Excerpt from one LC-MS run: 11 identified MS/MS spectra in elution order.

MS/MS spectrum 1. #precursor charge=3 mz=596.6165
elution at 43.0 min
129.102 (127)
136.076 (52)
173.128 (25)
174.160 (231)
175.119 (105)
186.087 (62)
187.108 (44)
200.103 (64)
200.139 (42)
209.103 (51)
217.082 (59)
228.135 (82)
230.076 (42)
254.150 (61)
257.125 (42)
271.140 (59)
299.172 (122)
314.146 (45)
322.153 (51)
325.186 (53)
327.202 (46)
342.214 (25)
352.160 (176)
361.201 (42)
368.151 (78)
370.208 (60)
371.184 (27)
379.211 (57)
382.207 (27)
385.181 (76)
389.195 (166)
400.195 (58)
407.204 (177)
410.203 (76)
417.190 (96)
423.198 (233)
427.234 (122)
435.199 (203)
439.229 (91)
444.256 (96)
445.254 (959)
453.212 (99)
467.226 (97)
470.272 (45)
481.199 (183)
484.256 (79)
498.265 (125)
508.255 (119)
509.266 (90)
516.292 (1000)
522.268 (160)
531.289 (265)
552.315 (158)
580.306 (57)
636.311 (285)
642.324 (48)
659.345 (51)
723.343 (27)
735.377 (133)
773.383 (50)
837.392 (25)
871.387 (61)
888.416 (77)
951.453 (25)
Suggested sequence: DVHAVNVTDNQSSVM[Oxidation]R (confident)
Mods: oxidation on M15
Chemical formula: C71H118N24O28S
Intensity explained: 28%
Fragment assignments:
mz,ion
175.119,y1+ +R
322.153,y2+ +M[Oxidation]
508.255,y4+ +SV
723.343,y6+ +QS
837.392,y7+ +N
352.160,b3+ +DVH
423.198,b4+ +A
522.268,b5+ +V
636.311,b6+ +N
735.377,b7+ +V
951.453,b9+ +TD
444.256,y4-CH4SO+
531.289,y5-CH4SO+
659.345,y6-CH4SO+
773.383,y7-CH4SO+
888.416,y8-CH4SO+
410.203,b8-NH3++
467.226,b9-H2O++
187.108,a2+

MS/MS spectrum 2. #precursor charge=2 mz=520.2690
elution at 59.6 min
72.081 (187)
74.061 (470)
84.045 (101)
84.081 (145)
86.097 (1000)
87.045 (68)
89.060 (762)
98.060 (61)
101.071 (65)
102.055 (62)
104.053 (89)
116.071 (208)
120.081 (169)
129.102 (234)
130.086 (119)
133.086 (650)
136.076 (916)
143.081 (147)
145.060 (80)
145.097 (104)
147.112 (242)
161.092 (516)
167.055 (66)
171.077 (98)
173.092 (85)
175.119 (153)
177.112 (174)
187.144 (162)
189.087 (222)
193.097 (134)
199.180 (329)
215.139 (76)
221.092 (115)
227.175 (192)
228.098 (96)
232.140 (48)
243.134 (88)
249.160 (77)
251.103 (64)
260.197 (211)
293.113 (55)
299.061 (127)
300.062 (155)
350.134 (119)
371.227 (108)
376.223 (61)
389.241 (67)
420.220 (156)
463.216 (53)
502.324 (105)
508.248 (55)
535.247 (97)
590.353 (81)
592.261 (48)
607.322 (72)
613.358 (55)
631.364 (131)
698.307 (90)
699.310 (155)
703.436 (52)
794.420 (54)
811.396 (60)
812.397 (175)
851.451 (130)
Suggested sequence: TSGYELELK (confident)
Mods: none
Chemical formula: C46H74N10O17
Intensity explained: 53%
Fragment assignments:
mz,ion
147.112,y1+ +K
260.197,y2+ +L
389.241,y3+ +E
502.324,y4+ +L
631.364,y5+ +E
794.420,y6+ +Y
851.451,y7+ +G
189.087,b2+ +TS
129.102,y1-H2O+
130.086,y1-NH3+
371.227,y3-H2O+
613.358,y5-H2O+
171.077,b2-H2O+
228.098,b3-H2O+
74.061,a1+
161.092,a2+
145.060,internal-SG
193.097,internal-GY-CO
215.139,internal-EL-CO
221.092,internal-GY
243.134,internal-EL
293.113,internal-YE
350.134,internal-GYE
463.216,internal-GYEL
535.247,internal-YELE
84.045,immonium E-H2O
84.081,immonium K-NH3
86.097,immonium L/I
102.055,immonium E
136.076,immonium Y

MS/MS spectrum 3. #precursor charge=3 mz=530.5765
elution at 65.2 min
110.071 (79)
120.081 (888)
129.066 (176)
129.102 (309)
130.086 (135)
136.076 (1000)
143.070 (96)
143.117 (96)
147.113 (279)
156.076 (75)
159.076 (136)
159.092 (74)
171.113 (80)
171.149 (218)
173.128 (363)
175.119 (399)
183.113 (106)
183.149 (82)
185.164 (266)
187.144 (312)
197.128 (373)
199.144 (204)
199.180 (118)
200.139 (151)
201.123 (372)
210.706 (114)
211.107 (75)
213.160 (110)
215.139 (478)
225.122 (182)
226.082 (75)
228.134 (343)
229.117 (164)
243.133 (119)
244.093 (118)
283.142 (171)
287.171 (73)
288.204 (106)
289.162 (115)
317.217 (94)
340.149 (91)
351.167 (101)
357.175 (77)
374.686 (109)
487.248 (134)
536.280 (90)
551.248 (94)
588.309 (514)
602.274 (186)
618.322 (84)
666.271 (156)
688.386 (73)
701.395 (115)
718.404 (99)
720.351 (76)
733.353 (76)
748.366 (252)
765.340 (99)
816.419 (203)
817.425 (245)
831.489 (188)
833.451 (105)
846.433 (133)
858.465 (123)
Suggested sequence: AGVVEGTFYDAEGM[Oxidation]K (fairly confident)
Mods: oxidation on M14
Chemical formula: C69H104N16O25S
Intensity explained: 34%
Fragment assignments:
mz,ion
147.113,y1+ +K
351.167,y3+ +GM[Oxidation]
551.248,y5+ +AE
666.271,y6+ +D
129.066,b2+ +AG
228.134,b3+ +V
129.102,y1-H2O+
130.086,y1-NH3+
287.171,y3-CH4SO+
487.248,y5-CH4SO+
602.274,y6-CH4SO+
765.340,y7-CH4SO+
200.139,a3+
120.081,immonium F
136.076,immonium Y

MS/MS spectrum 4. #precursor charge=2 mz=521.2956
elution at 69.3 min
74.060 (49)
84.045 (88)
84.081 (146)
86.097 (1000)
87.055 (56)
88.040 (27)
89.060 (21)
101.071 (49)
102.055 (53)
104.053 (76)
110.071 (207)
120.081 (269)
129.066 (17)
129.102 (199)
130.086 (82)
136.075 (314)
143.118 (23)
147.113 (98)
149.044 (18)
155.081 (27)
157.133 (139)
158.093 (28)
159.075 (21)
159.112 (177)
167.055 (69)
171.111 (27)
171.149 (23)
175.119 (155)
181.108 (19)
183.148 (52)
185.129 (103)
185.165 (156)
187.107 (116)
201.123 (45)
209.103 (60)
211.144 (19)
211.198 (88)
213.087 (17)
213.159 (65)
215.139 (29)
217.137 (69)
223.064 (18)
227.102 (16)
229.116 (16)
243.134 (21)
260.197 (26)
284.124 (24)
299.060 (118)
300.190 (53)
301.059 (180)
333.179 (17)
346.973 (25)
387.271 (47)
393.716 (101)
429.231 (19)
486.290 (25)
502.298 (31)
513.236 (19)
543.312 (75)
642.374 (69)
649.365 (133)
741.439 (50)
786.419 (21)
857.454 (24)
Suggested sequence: ALAHFDLVR (confident)
Mods: none
Chemical formula: C48H76N14O12
Intensity explained: 49%
Fragment assignments:
mz,ion
175.119,y1+ +R
387.271,y3+ +LV
502.298,y4+ +D
649.365,y5+ +F
786.419,y6+ +H
393.716,y6++
857.454,y7+ +A
429.231,y7++
185.129,b2+ +AL
158.093,y1-NH3+
157.133,a2+
181.108,internal-AH-CO
185.165,internal-LV-CO
201.123,internal-DL-CO
209.103,internal-AH
213.159,internal-LV
229.116,internal-DL
86.097,immonium L/I
88.040,immonium D
110.071,immonium H
120.081,immonium F
Likely interfering peptide: SVIVVGPELK (2+, m/z 520.82): y1+ 147.113, b2+ 187.107, y2+ 260.197, b3+ 300.190, y4+ 486.290, y5+ 543.312, y6+ 642.374, y7+ 741.439

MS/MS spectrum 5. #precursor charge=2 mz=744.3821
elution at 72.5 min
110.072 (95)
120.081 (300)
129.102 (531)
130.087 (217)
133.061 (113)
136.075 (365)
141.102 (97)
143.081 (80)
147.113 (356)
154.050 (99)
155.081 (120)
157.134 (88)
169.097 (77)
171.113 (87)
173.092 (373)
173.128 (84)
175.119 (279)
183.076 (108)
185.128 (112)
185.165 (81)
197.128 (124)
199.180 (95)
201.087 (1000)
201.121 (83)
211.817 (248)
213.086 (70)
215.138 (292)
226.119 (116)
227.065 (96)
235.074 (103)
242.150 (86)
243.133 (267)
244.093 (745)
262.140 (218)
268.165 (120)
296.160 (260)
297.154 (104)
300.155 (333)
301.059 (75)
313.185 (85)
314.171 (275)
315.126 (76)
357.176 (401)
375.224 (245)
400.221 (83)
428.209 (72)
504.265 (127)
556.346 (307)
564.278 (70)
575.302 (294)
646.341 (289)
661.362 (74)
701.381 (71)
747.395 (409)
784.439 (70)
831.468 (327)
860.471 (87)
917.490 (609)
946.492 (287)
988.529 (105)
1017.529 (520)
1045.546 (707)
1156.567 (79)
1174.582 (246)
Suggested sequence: EALEGAGLTAAELDK (confident)
Mods: none
Chemical formula: C63H106N16O25
Intensity explained: 52%
Fragment assignments:
mz,ion
147.113,y1+ +K
262.140,y2+ +D
375.224,y3+ +L
504.265,y4+ +E
575.302,y5+ +A
646.341,y6+ +A
860.471,y8+ +LT
917.490,y9+ +G
988.529,y10+ +A
1045.546,y11+ +G
201.087,b2+ +EA
314.171,b3+ +L
129.102,y1-H2O+
130.087,y1-NH3+
183.076,b2-H2O+
296.160,b3-H2O+
173.092,a2+
143.081,internal-AA
157.134,internal-AL-CO
171.113,internal-GL
185.128,internal-AL
197.128,internal-LT-H2O
215.138,internal-LT
242.150,internal-AGL
243.133,internal-LE
300.155,internal-LEG
315.126,internal-EGAG

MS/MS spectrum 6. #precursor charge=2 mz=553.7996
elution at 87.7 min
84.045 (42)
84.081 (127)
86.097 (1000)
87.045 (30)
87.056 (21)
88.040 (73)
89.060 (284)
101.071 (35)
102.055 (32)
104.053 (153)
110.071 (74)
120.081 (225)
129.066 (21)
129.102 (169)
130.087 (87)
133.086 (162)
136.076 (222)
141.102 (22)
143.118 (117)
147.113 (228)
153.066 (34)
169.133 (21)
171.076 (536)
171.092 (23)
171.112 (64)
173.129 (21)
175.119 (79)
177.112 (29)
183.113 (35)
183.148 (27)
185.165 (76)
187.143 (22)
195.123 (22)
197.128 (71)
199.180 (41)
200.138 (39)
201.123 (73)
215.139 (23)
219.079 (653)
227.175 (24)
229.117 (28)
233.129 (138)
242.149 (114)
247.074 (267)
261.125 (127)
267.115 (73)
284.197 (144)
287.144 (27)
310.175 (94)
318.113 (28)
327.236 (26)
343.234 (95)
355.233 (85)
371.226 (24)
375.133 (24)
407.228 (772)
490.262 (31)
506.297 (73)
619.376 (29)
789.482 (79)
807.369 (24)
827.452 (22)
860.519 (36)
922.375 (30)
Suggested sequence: DMAGLLVPYK (confident)
Mods: none
Chemical formula: C51H83N11O14S
Intensity explained: 69%
Fragment assignments:
mz,ion
147.113,y1+ +K
310.175,y2+ +Y
407.228,y3+ +P
506.297,y4+ +V
619.376,y5+ +L
789.482,y7+ +GL
860.519,y8+ +A
247.074,b2+ +DM
318.113,b3+ +A
375.133,b4+ +G
129.102,y1-H2O+
130.087,y1-NH3+
88.040,a1+
219.079,a2+
101.071,internal-AG-CO
129.066,internal-AG
143.118,internal-GL-CO
169.133,internal-VP-CO
171.112,internal-GL
197.128,internal-VP
199.180,internal-LL-CO
227.175,internal-LL
233.129,internal-PY-CO
242.149,internal-AGL
261.125,internal-PY
284.197,internal-GLL
355.233,internal-AGLL
84.081,immonium K-NH3
86.097,immonium L/I
104.053,immonium M
136.076,immonium Y

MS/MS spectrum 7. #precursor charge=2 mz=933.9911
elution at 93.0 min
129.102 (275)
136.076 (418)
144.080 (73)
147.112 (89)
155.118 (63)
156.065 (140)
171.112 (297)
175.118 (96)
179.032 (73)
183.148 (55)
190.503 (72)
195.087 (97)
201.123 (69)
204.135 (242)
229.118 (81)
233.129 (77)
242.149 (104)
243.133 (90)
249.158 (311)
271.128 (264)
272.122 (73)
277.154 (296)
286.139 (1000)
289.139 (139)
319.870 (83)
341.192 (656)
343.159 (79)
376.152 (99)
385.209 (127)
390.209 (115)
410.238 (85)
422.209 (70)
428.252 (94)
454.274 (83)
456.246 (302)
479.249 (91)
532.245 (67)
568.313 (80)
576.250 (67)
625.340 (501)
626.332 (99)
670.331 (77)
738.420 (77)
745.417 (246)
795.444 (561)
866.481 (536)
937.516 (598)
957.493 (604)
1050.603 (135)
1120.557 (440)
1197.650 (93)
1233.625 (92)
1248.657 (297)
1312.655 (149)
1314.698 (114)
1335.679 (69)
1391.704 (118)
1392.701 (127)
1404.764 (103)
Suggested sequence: VADLGVDM[Oxidation]LAAGIGNIHGK (confident)
Mods: oxidation on M8
Chemical formula: C80H135N23O26S
Intensity explained: 61%
Fragment assignments:
mz,ion
147.112,y1+ +K
204.135,y2+ +G
341.192,y3+ +H
454.274,y4+ +I
568.313,y5+ +N
625.340,y6+ +G
738.420,y7+ +I
795.444,y8+ +G
866.481,y9+ +A
937.516,y10+ +A
1050.603,y11+ +L
1197.650,y12+ +M[Oxidation]
1312.655,y13+ +D
171.112,b2+ +VA
286.139,b3+ +D
456.246,b5+ +LG
670.331,b7+ +VD
129.102,y1-H2O+
1248.657,y13-CH4SO+
1404.764,y15-CH4SO+
428.252,a5+
195.087,internal-HG
201.123,internal-DL-CO
229.118,internal-DL
242.149,internal-AGI
272.122,internal-GVD
376.152,internal-DM[Oxidation]L
385.209,internal-DLGV
422.209,internal-GNIH
626.332,y6+ iso1

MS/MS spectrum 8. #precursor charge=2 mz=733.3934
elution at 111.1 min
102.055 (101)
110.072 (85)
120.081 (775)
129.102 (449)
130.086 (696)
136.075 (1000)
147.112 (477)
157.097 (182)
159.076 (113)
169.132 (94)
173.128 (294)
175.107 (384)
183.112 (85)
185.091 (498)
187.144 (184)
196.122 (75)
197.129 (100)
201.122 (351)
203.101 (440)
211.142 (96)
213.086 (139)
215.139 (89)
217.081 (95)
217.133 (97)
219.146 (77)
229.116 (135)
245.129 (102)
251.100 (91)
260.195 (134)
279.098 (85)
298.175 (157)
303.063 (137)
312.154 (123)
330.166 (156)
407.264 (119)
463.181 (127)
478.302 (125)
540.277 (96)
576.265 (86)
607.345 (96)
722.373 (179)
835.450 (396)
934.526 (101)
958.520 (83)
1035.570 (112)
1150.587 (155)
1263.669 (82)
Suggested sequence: TTLDTVLDEAFIK (confident)
Mods: none
Chemical formula: C66H108N14O23
Intensity explained: 73%
Fragment assignments:
mz,ion
147.112,y1+ +K
260.195,y2+ +I
407.264,y3+ +F
478.302,y4+ +A
607.345,y5+ +E
722.373,y6+ +D
835.450,y7+ +L
934.526,y8+ +V
1035.570,y9+ +T
1150.587,y10+ +D
1263.669,y11+ +L
203.101,b2+ +TT
129.102,y1-H2O+
130.086,y1-NH3+
185.091,b2-H2O+
298.175,b3-H2O+
175.107,a2+
173.128,internal-TV-CO
183.112,internal-TV-H2O
187.144,internal-TL-CO
197.129,internal-TL-H2O
201.122,internal-TV
215.139,internal-TL
217.081,internal-DT
229.116,internal-LD
312.154,internal-TLD-H2O
330.166,internal-TLD
463.181,internal-DEAF
102.055,immonium E
120.081,immonium F

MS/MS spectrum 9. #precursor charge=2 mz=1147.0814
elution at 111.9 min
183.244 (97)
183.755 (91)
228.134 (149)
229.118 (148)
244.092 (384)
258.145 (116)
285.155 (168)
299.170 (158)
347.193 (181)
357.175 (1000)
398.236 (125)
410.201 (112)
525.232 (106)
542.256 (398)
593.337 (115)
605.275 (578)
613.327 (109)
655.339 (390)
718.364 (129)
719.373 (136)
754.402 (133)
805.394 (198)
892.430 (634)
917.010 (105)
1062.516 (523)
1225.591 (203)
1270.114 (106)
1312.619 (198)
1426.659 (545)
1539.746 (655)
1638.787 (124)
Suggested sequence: IDQINAVLNSYGISSIEEAEK (confident)
Mods: none
Chemical formula: C99H161N25O37
Intensity explained: 83%
Fragment assignments:
mz,ion
347.193,y3+ +AEK
605.275,y5+ +EE
718.364,y6+ +I
805.394,y7+ +S
892.430,y8+ +S
1062.516,y10+ +GI
1225.591,y11+ +Y
1312.619,y12+ +S
1426.659,y13+ +N
1539.746,y14+ +L
1638.787,y15+ +V
229.118,b2+ +ID
357.175,b3+ +Q
655.339,b6+ +INA
754.402,b7+ +V
258.145,y2-H2O+
228.134,internal-IN
244.092,internal-DQ
285.155,internal-NAV
299.170,internal-INA
398.236,internal-INAV

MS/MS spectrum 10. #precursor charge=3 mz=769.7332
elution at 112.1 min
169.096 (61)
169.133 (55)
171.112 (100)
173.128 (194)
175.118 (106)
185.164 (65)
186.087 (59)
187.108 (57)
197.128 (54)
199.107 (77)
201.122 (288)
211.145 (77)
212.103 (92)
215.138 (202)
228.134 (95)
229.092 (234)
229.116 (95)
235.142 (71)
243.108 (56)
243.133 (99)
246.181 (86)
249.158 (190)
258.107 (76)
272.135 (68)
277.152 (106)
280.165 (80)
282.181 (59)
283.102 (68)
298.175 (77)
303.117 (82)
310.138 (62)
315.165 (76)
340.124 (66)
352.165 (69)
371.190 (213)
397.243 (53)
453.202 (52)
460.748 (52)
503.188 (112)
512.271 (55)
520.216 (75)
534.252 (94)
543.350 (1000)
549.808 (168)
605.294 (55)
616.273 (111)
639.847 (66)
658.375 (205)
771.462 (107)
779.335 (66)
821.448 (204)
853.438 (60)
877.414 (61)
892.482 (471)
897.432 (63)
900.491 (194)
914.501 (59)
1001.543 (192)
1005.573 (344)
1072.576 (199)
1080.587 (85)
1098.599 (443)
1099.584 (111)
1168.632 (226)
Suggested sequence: GGNAGYLYVSLNPTEIDPSLVK (fairly confident)
Mods: none
Chemical formula: C104H163N25O34
Intensity explained: 64%
Fragment assignments:
mz,ion
246.181,y2+ +VK
543.350,y5+ +PSL
658.375,y6+ +D
771.462,y7+ +I
900.491,y8+ +E
1001.543,y9+ +T
1098.599,y10+ +P
549.808,y10++
229.092,b3+ +GGN
520.216,b6+ +AGY
215.138,y4-NH3++
1080.587,y10-H2O+
283.102,b4-NH3+
340.124,b5-NH3+
503.188,b6-NH3+
616.273,b7-NH3+
779.335,b8-NH3+
877.414,b9-H2O+
169.096,internal-VS-H2O
171.112,internal-PT-CO
173.128,internal-SL-CO
186.087,internal-NA
187.108,internal-VS
199.107,internal-PT
201.122,internal-SL
212.103,internal-NP
228.134,internal-LN
229.116,internal-ID
243.108,internal-GNA
243.133,internal-EI
249.158,internal-YL-CO
277.152,internal-YL
280.165,internal-PSL-H2O
298.175,internal-PSL
315.165,internal-SLN
397.243,internal-PSLV
1099.584,y10+ iso1

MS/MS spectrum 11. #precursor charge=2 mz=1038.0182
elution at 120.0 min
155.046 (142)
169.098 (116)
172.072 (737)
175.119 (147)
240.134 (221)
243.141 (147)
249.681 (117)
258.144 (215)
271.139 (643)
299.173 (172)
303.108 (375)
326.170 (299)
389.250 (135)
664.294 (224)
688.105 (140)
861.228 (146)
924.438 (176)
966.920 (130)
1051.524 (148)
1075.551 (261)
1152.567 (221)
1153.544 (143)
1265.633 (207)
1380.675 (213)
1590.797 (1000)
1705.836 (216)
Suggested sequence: GNVVDPLDIVEEYGADTLR (confident)
Mods: none
Chemical formula: C90H143N23O33
Intensity explained: 64%
Fragment assignments:
mz,ion
175.119,y1+ +R
389.250,y3+ +TL
924.438,y8+
1152.567,y10+ +VE
1265.633,y11+ +I
1380.675,y12+ +D
1590.797,y14+ +PL
1705.836,y15+ +D
172.072,b2+ +GN
271.139,b3+ +V
155.046,b2-NH3+
243.141,a3+
326.170,internal-DPL

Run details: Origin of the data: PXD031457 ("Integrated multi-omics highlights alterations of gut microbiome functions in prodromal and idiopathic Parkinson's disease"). The sample: organism: human gut metagenome; material: feces. Digestion: trypsin. These spectra were measured on Q Exactive HF.